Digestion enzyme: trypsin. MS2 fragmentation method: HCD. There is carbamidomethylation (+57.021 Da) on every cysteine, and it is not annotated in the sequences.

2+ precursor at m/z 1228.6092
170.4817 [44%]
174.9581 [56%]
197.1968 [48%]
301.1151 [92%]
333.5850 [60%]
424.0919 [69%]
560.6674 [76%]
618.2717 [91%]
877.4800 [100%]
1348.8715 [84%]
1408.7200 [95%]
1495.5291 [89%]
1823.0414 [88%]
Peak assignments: 877.4800 -> y7+, 1408.7200 -> y12+, 301.1151 -> b3+ +AND
Putative peptide: ANDYVAVSEVIESMADLQQFVK, 0.60; none of these, 0.40
Neutral mass: 2455.204 Da